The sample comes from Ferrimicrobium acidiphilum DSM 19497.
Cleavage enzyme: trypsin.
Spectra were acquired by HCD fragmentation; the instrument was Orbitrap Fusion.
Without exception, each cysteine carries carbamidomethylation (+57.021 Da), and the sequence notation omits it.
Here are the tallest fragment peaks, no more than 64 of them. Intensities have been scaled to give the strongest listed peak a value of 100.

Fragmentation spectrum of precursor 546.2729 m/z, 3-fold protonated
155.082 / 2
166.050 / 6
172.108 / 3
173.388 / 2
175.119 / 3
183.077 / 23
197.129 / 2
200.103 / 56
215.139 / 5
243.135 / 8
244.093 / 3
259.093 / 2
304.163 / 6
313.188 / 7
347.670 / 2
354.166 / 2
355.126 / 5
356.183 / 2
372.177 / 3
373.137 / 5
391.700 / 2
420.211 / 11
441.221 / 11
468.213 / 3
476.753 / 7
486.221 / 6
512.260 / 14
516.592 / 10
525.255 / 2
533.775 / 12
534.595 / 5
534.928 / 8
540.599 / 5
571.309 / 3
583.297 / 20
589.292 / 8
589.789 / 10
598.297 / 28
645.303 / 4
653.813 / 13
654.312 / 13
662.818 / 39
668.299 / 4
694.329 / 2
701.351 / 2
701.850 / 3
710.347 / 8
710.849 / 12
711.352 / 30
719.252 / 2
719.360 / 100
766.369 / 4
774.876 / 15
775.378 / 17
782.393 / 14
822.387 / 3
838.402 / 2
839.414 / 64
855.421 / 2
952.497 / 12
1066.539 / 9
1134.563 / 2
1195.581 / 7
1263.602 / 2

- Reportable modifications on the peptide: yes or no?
  Modifications to report: none.

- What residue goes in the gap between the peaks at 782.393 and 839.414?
  The residue mass of glycine (G) is 57.021, which matches the gap of 57.021.

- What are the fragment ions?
  175.12 (y1) | 304.16 (y2) | 441.22 (y3) | 512.26 (y4) | 583.30 (y5) | 711.35 (y6) | 356.18 (y6^2) | 782.39 (y7) | 391.70 (y7^2) | 839.41 (y8) | 420.21 (y8^2) | 952.50 (y9) | 476.75 (y9^2) | 1066.54 (y10) | 533.78 (y10^2) | 1195.58 (y11) | 598.30 (y11^2) | 662.82 (y12^2) | 719.36 (y13^2) | 200.10 (b2) | 313.19 (b3) | 855.42 (b8) | 694.33 (y6-NH3) | 347.67 (y6-NH3^2) | 822.39 (y8-NH3) | 589.29 (y11-H2O^2) | 653.81 (y12-H2O^2) | 710.85 (y13-NH3^2) | 774.88 (y14-NH3^2) | 183.08 (b2-NH3) | 838.40 (b8-NH3) | 172.11 (a2) | 540.60 (parent-NH3^3) | 215.14 (int. LE-CO) | 243.14 (int. LE) | 244.09 (int. EN) | 259.09 (int. EE) | 354.17 (int. LEE-H2O) | 355.13 (int. EEN-H2O) | 372.18 (int. LEE) | 373.14 (int. EEN) | 486.22 (int. LEEN) | 589.79 (y11-H2O^2+i) | 654.31 (y12-H2O^2+i) | 775.38 (y14-NH3^2+i)

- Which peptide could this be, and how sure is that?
  AQLEENLGAQAAHER (0.99)

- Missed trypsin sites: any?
  It has none.

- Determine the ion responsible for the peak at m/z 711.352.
  Ion y6 is the peak at m/z 711.352: the last 6 residues (QAAHER), charge 1+.